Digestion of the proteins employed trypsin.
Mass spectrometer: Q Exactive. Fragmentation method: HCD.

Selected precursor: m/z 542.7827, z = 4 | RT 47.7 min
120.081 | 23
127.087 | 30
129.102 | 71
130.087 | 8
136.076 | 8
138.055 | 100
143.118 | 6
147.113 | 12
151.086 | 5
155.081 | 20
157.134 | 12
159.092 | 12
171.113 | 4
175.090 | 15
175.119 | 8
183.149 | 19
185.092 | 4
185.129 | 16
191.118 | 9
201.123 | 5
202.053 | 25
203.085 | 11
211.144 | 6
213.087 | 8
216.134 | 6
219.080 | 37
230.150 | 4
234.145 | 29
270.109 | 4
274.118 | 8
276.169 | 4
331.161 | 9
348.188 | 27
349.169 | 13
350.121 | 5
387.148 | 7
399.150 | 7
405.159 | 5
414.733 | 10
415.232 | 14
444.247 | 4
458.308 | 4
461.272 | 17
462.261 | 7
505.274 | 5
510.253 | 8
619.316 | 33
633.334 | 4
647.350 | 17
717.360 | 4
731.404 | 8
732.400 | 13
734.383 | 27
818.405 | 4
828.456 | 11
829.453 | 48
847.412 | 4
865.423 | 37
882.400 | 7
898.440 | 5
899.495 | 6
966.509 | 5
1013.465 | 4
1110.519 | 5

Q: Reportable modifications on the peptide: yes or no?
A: The answer is no.

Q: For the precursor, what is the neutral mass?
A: Take the m/z, subtract 1.00728, multiply what remains by 4, and you get 2167.102 Da.

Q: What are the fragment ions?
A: 175.119 is y1 | 276.169 is y2 | 505.274 is y4 | 619.316 is y5 | 732.400 is y6 | 829.453 is y7 | 415.232 is y7 2+ | 966.509 is y8 | 633.334 is y11 2+ | 230.150 is b2 | 120.081 is F immonium

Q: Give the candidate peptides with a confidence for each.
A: KTPDGEFKDIAHPINTQTR
Confidence: 99%
Not ruled out: none close
Looks chimeric with: AM[+15.9949]MSWINSK [z=2] - 147.113 is y1 | 219.080 is b2 | 234.145 is y2 | 348.188 is y3 | 350.121 is b3 | 461.272 is y4 | 647.350 is y5 | 734.383 is y6 | 865.423 is y7